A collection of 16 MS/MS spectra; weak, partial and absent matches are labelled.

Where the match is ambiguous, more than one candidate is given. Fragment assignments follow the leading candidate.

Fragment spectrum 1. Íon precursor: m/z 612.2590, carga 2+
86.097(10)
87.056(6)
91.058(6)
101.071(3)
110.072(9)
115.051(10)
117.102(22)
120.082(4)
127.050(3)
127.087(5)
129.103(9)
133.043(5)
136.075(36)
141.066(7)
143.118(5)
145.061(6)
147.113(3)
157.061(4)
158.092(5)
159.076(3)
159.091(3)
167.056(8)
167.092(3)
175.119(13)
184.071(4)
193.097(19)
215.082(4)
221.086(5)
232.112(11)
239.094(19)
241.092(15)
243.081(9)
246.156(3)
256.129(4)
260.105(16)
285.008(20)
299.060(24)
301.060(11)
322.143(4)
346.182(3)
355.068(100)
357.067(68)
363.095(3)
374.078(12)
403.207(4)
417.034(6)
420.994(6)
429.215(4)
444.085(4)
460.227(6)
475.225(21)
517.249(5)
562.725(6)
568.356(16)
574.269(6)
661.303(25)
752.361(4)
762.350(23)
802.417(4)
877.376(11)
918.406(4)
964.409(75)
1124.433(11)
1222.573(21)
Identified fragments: 175.119 [y1 +R]; 246.156 [y2 +A]; 475.225 [y5 +GGS(+27.99)]; 661.303 [y6 +W]; 762.350 [y7 +T]; 877.376 [y8 +D]; 964.409 [y9 +S]; 1124.433 [y10 +C(+57.02)]; 562.725 [y10++]; 260.105 [b2 +VC(+57.02)]; 158.092 [y1-NH3]; 232.112 [a2]; 363.095 [C(+57.02)SD internal]; 133.043 [Imm-C(cam)]; 159.091 [Imm-W]
Possible identities:
1. VC(+57.02)SDTWGGS(+27.99)AR (prob. 85%)

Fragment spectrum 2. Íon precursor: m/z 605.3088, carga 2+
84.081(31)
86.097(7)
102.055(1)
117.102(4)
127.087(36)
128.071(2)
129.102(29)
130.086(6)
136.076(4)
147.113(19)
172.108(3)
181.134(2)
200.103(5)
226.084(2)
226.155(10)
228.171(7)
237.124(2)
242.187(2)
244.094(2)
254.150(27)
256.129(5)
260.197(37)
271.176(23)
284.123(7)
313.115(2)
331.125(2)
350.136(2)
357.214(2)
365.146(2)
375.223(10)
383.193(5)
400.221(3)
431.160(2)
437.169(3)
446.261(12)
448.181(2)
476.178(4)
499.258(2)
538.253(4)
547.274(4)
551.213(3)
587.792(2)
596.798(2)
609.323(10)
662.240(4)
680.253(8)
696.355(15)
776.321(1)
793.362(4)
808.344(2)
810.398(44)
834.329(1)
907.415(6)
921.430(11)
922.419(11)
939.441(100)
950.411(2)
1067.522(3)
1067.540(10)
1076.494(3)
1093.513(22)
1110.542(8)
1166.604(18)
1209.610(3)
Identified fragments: 147.113 [y1 +K]; 260.197 [y2 +I]; 375.223 [y3 +D]; 446.261 [y4 +A]; 609.323 [y5 +Y]; 696.355 [y6 +S]; 810.398 [y7 +N]; 939.441 [y8 +E]; 1110.542 [y9 +K(+43.01)]; 271.176 [b2 +VK(+43.01)]; 400.221 [b3 +E]; 129.102 [y1-H2O]; 130.086 [y1-NH3]; 242.187 [y2-H2O]; 357.214 [y3-H2O]; 921.430 [y8-H2O]; 922.419 [y8-NH3]; 1093.513 [y9-NH3]; 254.150 [b2-NH3]; 383.193 [b3-NH3]; 596.798 [precursor-NH3++]; 1209.610 [precursor]; 226.084 [EN-H2O internal]; 244.094 [EN internal]; 313.115 [ENS-H2O internal]; 331.125 [ENS internal]; 350.136 [YAD internal]; 365.146 [NSY internal]; 437.169 [SYAD internal]; 84.081 [Imm-K-NH3]; 86.097 [Imm-L/I]; 102.055 [Imm-E]; 136.076 [Imm-Y]
Possible identities:
1. VK(+43.01)ENSYADIK (prob. 90%)

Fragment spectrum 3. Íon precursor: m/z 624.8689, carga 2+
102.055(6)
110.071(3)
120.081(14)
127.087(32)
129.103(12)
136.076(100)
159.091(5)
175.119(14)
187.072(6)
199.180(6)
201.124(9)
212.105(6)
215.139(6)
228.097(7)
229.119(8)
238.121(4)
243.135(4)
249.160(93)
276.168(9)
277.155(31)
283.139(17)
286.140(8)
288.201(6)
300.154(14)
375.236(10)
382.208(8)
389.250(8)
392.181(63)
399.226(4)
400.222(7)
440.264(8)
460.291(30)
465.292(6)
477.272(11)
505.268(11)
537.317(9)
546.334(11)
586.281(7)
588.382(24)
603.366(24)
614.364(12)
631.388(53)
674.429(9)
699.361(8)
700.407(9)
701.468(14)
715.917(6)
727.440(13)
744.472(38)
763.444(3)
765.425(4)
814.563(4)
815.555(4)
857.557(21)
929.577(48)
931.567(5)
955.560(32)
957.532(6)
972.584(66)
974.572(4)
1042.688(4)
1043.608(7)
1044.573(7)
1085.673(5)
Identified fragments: 175.119 [y1 +R]; 288.201 [y2 +L]; 389.250 [y3 +T]; 460.291 [y4 +A]; 631.388 [y5 +K(+43.01)]; 744.472 [y6 +I]; 857.557 [y7 +L]; 972.584 [y8 +D]; 1085.673 [y9 +L]; 277.155 [b2 +YL]; 392.181 [b3 +D]; 505.268 [b4 +L]; 614.364 [y5-NH3]; 727.440 [y6-NH3]; 955.560 [y8-NH3]; 249.160 [a2]; 477.272 [a4]; 201.124 [LD-CO internal]; 215.139 [TL internal]; 229.119 [LD internal]; 136.076 [Imm-Y]
Possible identities:
1. YLDLIK(+43.01)ATLR (prob. 90%)

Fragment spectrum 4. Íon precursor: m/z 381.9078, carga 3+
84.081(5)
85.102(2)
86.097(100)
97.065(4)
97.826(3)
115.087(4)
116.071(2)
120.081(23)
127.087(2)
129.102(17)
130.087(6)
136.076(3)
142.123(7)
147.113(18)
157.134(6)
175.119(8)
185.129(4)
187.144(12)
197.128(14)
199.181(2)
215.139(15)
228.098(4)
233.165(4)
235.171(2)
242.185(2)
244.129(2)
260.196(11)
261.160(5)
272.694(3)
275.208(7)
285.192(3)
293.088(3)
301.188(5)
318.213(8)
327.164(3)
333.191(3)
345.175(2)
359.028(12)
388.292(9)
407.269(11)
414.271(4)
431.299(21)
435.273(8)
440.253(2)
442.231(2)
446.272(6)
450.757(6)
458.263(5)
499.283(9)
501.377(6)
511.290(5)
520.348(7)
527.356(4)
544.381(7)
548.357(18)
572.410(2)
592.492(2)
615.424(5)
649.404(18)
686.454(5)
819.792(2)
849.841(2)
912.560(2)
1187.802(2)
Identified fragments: 147.113 [y1 +K]; 318.213 [y2 +K(+43.01)]; 431.299 [y3 +L]; 544.381 [y4 +L]; 272.694 [y4++]; 615.424 [y5 +A]; 686.454 [y6 +A]; 215.139 [b2 +LT]; 458.263 [b5 +SGV]; 129.102 [y1-H2O]; 130.087 [y1-NH3]; 301.188 [y2-NH3]; 414.271 [y3-NH3]; 527.356 [y4-NH3]; 197.128 [b2-H2O]; 440.253 [b5-H2O]; 511.290 [b6-H2O]; 187.144 [a2]; 157.134 [AL-CO internal]; 185.129 [AL internal]; 244.129 [SGV internal]; 285.192 [LK(+43.01) internal]; 345.175 [TSGV internal]; 84.081 [Imm-K-NH3]; 86.097 [Imm-L/I]
Possible identities:
1. LTSGVAALLK(+43.01)K (prob. 90%)

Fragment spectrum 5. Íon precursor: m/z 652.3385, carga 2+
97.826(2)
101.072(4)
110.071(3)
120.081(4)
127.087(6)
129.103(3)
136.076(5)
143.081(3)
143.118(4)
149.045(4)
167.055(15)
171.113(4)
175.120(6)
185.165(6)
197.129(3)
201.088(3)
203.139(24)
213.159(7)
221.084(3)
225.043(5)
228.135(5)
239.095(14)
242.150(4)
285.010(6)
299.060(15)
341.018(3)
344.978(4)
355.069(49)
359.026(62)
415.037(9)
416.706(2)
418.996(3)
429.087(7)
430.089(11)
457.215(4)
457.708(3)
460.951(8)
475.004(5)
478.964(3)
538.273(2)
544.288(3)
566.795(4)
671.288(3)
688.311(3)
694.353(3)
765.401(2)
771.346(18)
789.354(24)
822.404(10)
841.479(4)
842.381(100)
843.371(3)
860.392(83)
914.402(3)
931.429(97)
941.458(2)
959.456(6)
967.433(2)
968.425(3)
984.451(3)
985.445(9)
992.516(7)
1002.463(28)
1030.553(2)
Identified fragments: 203.139 [y2 +LA]; 688.311 [b5]; 789.354 [b6 +T]; 860.392 [b7 +A]; 931.429 [b8 +A]; 1002.463 [b9 +A]; 771.346 [b6-H2O]; 842.381 [b7-H2O]; 843.371 [b7-NH3]; 914.402 [b8-NH3]; 457.215 [b8-H2O++]; 457.708 [b8-NH3++]; 984.451 [b9-H2O]; 985.445 [b9-NH3]; 143.081 [AA internal]; 143.118 [AV-CO internal]; 171.113 [AV internal]; 185.165 [VL-CO internal]; 213.159 [VL internal]; 242.150 [AAV internal]; 101.072 [Imm-Q]
Possible identities:
1. K(+43.01)C(+57.02)LDQTAAAVLA (prob. 70%)
2. (+43.01)-KC(+57.02)LDQTAAAVLA (prob. 20%)

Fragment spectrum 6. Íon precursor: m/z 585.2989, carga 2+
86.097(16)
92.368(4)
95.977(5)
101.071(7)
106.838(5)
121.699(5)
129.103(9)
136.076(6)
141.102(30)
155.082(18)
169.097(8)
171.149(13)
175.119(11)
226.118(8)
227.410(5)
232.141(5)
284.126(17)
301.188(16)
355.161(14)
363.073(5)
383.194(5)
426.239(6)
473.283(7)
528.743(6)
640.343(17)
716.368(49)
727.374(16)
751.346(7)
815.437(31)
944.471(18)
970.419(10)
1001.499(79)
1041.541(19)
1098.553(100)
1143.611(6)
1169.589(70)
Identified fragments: 175.119 [y1 +R]; 716.368 [y5]; 815.437 [y6 +V]; 944.471 [y7 +E]; 1001.499 [y8 +G]; 1098.553 [y9 +P]; 169.097 [b2 +AP]; 226.118 [b3 +G]; 355.161 [b4 +E]; 141.102 [a2]; 1169.589 [precursor]; 155.082 [PG internal]; 284.126 [PGE internal]; 383.194 [PGEV internal]; 86.097 [Imm-L/I]; 101.071 [Imm-Q]
Possible identities:
1. APGEVNE(+57.02)QLR (prob. 35%)

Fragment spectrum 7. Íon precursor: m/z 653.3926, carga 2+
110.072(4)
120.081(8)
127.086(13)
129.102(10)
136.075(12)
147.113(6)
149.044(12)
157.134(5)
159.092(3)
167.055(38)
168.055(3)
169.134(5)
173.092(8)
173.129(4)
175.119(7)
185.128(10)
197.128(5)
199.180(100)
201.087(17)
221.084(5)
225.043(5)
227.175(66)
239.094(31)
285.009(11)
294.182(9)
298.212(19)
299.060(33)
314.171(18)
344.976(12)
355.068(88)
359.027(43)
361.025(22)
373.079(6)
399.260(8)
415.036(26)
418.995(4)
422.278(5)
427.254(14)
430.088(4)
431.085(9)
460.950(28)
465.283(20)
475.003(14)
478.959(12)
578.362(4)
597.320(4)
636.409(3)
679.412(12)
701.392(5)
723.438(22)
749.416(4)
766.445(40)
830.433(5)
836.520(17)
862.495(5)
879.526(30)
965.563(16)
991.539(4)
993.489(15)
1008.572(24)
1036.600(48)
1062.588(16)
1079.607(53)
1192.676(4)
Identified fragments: 147.113 [y1 +K]; 294.182 [y2 +F]; 465.283 [y3 +K(+43.01)]; 578.362 [y4 +I]; 679.412 [y5 +T]; 766.445 [y6 +S]; 879.526 [y7 +L]; 1008.572 [y8 +E]; 1079.607 [y9 +A]; 227.175 [b2 +LL]; 298.212 [b3 +A]; 427.254 [b4 +E]; 129.102 [y1-H2O]; 749.416 [y6-NH3]; 862.495 [y7-NH3]; 991.539 [y8-NH3]; 1062.588 [y9-NH3]; 199.180 [a2]; 399.260 [a4]; 314.171 [LAE internal]; 120.081 [Imm-F]
Possible identities:
1. LLAELSTIK(+43.01)FK (prob. 90%)

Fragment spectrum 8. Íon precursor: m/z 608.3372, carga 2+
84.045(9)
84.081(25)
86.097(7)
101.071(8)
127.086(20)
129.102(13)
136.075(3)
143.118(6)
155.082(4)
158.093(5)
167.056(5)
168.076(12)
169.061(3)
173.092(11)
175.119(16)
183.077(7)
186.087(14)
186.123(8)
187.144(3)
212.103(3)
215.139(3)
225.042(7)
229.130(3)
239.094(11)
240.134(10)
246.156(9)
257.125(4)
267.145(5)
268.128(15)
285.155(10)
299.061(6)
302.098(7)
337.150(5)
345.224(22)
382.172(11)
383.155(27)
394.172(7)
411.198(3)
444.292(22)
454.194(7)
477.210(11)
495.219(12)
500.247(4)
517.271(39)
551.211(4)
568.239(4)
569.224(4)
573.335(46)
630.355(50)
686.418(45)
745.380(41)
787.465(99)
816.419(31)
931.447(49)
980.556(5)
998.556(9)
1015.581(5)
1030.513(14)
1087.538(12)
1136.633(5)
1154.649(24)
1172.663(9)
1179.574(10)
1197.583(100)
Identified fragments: 175.119 [y1 +R]; 246.156 [y2 +A]; 345.224 [y3 +V]; 444.292 [y4 +V]; 573.335 [y5 +E]; 686.418 [y6 +L]; 787.465 [y7 +T]; 1015.581 [y9 +GK(+43.01)]; 158.093 [y1-NH3]; 229.130 [y2-NH3]; 998.556 [y9-NH3]; 183.077 [b2-H2O]; 411.198 [b4-H2O]; 173.092 [a2]; 84.045 [Imm-E-H2O]; 86.097 [Imm-L/I]
Possible identities:
1. EAGK(+43.01)TLEVVAR (prob. 90%)

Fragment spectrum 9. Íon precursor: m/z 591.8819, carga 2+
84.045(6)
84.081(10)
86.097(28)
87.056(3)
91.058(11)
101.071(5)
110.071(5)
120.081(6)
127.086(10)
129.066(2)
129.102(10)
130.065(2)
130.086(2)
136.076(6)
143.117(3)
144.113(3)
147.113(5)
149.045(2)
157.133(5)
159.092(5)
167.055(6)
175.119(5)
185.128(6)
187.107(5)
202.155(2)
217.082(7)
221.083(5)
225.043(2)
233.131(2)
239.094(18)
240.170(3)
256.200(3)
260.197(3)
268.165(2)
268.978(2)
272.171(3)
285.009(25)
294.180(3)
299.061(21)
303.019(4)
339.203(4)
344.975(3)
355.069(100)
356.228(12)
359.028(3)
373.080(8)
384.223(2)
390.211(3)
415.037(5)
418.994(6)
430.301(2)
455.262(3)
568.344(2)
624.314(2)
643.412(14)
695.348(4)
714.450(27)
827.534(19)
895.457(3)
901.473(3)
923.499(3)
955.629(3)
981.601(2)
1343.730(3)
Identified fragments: 147.113 [y1 +K]; 260.197 [y2 +I]; 430.301 [y4 +AV]; 643.412 [y7 +GGV]; 714.450 [y8 +A]; 827.534 [y9 +L]; 185.128 [b2 +LA]; 356.228 [b3 +K(+43.01)]; 129.102 [y1-H2O]; 130.086 [y1-NH3]; 981.601 [y10-NH3]; 339.203 [b3-NH3]; 157.133 [a2]; 84.081 [Imm-K-NH3]; 86.097 [Imm-L/I]
Possible identities:
1. LAK(+43.01)LAGGVAVIK (prob. 90%)

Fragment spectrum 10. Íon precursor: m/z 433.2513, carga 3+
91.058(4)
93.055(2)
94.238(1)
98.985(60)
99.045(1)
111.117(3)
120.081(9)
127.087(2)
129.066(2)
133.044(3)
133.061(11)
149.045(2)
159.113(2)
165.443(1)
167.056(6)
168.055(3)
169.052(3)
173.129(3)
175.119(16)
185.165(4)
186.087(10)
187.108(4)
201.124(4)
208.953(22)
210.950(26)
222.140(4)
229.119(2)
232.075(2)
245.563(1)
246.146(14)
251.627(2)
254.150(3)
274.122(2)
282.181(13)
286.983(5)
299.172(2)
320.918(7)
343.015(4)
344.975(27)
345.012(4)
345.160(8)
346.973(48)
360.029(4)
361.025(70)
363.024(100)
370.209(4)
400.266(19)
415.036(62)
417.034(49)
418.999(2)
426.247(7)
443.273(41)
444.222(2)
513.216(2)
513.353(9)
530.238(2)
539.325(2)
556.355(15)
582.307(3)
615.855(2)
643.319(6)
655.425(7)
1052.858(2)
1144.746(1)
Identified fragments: 175.119 [y1 +R]; 443.273 [y3 +PK(+43.01)]; 222.140 [y3++]; 556.355 [y4 +I]; 655.425 [y5 +V]; 186.087 [b2 +GQ]; 299.172 [b3 +L]; 370.209 [b4 +A]; 530.238 [b5 +C(+57.02)]; 643.319 [b6 +L]; 426.247 [y3-NH3]; 539.325 [y4-NH3]; 513.216 [b5-NH3]; 133.044 [Imm-C(cam)]
Possible identities:
1. GQLAC(+57.02)LVIPK(+43.01)R (prob. 90%)

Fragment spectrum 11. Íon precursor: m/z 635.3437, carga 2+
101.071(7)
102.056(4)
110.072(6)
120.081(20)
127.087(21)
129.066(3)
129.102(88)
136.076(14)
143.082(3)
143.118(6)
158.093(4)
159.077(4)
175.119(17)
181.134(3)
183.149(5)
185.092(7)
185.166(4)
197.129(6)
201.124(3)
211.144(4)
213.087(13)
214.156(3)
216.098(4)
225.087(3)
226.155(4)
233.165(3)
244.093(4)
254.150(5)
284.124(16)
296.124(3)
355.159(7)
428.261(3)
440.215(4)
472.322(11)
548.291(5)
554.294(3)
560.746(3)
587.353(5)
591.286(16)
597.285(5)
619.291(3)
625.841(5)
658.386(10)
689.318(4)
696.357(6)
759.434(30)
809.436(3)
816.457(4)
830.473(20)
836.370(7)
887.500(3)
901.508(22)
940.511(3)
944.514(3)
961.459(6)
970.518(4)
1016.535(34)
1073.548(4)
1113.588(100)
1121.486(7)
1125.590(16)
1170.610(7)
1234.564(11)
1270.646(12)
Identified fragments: 175.119 [y1 +R]; 472.322 [y4 +ALI]; 587.353 [y5 +D]; 658.386 [y6 +A]; 759.434 [y7 +T]; 830.473 [y8 +A]; 901.508 [y9 +A]; 1016.535 [y10 +D]; 1113.588 [y11 +P]; 254.150 [b2 +(+57.02)-VP]; 440.215 [b4 +DA]; 158.093 [y1-NH3]; 548.291 [y11-H2O++]; 129.102 [a1]; 226.155 [a2]; 143.082 [AA internal]; 185.092 [PD-CO internal]; 213.087 [PD internal]; 284.124 [PDA internal]; 355.159 [PDAA internal]
Possible identities:
1. (+57.02)-VPDAATADALIR (prob. 70%)

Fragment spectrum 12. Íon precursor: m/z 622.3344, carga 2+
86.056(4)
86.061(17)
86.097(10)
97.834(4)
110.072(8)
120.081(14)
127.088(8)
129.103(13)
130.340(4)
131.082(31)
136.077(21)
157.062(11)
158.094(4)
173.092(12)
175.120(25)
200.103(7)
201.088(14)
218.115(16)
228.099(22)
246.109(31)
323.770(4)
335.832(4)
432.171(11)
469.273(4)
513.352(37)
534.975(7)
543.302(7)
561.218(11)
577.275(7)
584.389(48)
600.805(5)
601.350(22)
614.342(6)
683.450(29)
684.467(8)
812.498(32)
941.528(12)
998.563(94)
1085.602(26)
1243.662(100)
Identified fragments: 175.120 [y1 +R]; 513.352 [y4 +PLK]; 584.389 [y5 +A]; 683.450 [y6 +V]; 812.498 [y7 +E]; 941.528 [y8 +E]; 998.563 [y9 +G]; 1085.602 [y10 +S]; 543.302 [y10++]; 246.109 [b2 +(+57.02)-TS]; 432.171 [b4 +GE]; 561.218 [b5 +E]; 158.094 [y1-NH3]; 228.099 [b2-H2O]; 131.082 [a1]; 218.115 [a2]; 1243.662 [precursor]; 86.097 [Imm-L/I]
Possible identities:
1. (+57.02)-TSGEEVAPLKR (prob. 85%)

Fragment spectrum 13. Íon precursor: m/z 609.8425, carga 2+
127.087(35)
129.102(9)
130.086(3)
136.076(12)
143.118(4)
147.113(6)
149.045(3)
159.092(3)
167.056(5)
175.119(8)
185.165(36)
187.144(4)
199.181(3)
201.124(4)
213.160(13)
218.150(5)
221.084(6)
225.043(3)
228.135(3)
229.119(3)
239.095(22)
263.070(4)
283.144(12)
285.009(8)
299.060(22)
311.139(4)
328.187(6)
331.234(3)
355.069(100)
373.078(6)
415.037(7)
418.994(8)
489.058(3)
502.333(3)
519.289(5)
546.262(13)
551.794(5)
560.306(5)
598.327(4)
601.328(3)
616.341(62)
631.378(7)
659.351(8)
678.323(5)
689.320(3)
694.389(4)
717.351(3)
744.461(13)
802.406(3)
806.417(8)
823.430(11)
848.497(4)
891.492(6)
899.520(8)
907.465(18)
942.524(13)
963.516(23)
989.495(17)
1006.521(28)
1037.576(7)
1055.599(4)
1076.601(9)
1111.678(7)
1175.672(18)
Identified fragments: 147.113 [y1 +K]; 218.150 [y2 +A]; 331.234 [y3 +L]; 502.333 [y4 +K(+43.01)]; 631.378 [y5 +E]; 744.461 [y6 +L]; 891.492 [y7 +M(+15.99)]; 1006.521 [y8 +D]; 560.306 [y9++ +L]; 213.160 [b2 +VL]; 328.187 [b3 +D]; 717.351 [b6 +M(+15.99)LE]; 129.102 [y1-H2O]; 130.086 [y1-NH3]; 201.124 [y2-NH3]; 942.524 [y8-CH4SO]; 989.495 [y8-NH3]; 551.794 [y9-NH3++]; 185.165 [a2]; 601.328 [precursor-NH3++]
Possible identities:
1. VLDM(+15.99)LEK(+43.01)LAK (prob. 90%)

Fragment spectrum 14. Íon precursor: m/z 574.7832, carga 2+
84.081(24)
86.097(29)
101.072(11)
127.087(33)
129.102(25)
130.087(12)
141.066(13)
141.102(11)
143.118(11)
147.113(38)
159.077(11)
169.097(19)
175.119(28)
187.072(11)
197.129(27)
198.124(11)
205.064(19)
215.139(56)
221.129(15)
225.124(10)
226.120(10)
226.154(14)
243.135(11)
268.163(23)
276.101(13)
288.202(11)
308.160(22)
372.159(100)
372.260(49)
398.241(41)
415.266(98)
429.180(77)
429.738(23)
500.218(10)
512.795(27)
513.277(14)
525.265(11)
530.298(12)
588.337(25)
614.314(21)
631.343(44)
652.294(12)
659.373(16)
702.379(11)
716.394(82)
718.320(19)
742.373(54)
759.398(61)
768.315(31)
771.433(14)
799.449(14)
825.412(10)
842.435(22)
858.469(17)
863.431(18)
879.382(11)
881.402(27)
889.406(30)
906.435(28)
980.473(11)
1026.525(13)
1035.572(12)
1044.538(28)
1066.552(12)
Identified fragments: 147.113 [y1 +K]; 415.266 [y3 +PK(+43.01)]; 530.298 [y4 +D]; 631.343 [y5 +T]; 702.379 [y6 +A]; 759.398 [y7 +G]; 906.435 [y8 +M(+15.99)]; 243.135 [b2 +EL]; 129.102 [y1-H2O]; 130.087 [y1-NH3]; 398.241 [y3-NH3]; 614.314 [y5-NH3]; 742.373 [y7-NH3]; 842.435 [y8-CH4SO]; 889.406 [y8-NH3]; 225.124 [b2-H2O]; 372.159 [b3-H2O]; 429.180 [b4-H2O]; 500.218 [b5-H2O]; 215.139 [a2]; 205.064 [M(+15.99)G internal]; 276.101 [M(+15.99)GA internal]; 84.081 [Imm-K-NH3]; 86.097 [Imm-L/I]
Possible identities:
1. ELM(+15.99)GATDPK(+43.01)K (prob. 90%)

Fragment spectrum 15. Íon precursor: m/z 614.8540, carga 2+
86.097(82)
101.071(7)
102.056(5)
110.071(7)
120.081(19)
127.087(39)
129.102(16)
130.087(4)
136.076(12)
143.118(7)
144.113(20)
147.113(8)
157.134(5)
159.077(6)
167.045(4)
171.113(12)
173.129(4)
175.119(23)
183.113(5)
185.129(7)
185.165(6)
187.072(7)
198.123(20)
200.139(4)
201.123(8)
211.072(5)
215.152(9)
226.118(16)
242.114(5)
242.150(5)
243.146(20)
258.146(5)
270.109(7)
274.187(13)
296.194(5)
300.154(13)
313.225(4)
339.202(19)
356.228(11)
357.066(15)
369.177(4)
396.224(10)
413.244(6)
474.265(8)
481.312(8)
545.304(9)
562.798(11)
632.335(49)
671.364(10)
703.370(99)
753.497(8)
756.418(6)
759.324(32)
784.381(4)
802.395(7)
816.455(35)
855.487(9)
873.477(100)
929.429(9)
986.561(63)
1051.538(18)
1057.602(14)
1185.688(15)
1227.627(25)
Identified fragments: 175.119 [y1 +R]; 274.187 [y2 +V]; 474.265 [y4 +AE]; 545.304 [y5 +A]; 632.335 [y6 +S]; 703.370 [y7 +A]; 816.455 [y8 +L]; 873.477 [y9 +G]; 986.561 [y10 +L]; 1057.602 [y11 +A]; 243.146 [b2 +K(+43.01)A]; 356.228 [b3 +L]; 226.118 [b2-NH3]; 339.202 [b3-NH3]; 396.224 [b4-NH3]; 144.113 [a1]; 215.152 [a2]; 143.118 [LG-CO internal]; 157.134 [AL-CO internal]; 159.077 [AS internal]; 171.113 [LG internal]; 185.129 [AL internal]; 242.150 [ALG internal]; 300.154 [AEV internal]; 86.097 [Imm-L/I]; 102.056 [Imm-E]
Possible identities:
1. K(+43.01)ALGLASAAEVR (prob. 85%)
2. (+43.01)-KALGLASAAEVR (prob. 5%)

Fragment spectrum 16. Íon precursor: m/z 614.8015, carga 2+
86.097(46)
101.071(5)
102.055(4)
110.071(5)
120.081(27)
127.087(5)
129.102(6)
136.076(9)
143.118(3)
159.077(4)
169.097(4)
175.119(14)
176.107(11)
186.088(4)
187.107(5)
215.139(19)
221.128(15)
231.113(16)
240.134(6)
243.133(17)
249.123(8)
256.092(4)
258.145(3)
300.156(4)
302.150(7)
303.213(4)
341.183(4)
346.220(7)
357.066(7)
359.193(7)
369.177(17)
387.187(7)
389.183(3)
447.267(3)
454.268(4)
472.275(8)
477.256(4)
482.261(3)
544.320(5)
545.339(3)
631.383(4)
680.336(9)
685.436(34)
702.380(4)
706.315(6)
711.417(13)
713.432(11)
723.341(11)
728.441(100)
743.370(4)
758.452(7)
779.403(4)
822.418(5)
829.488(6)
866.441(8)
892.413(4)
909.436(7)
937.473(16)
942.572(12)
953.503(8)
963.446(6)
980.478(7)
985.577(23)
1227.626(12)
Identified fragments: 175.119 [y1 +R]; 346.220 [y2 +K(+43.01)]; 723.341 [y5 +DFD]; 909.436 [y7 +SV]; 980.478 [y8 +A]; 249.123 [b2 +FT]; 706.315 [y5-NH3]; 892.413 [y7-NH3]; 963.446 [y8-NH3]; 231.113 [b2-H2O]; 302.150 [b3-H2O]; 389.183 [b4-H2O]; 221.128 [a2]; 240.134 [ASV-H2O internal]; 258.145 [ASV internal]; 359.193 [TASV internal]; 120.081 [Imm-F]
Possible identities:
1. FTASVDFDK(+43.01)R (prob. 85%)

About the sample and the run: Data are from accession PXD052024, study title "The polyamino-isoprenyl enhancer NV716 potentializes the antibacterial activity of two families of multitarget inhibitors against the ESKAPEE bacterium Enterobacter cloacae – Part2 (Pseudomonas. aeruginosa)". Taxonomy: Pseudomonas aeruginosa BWHPSA046. Proteolysis: trypsin. The data come from Q Exactive Plus. Where isotope peaks gave a fragment's charge, it was converted to its singly charged m/z.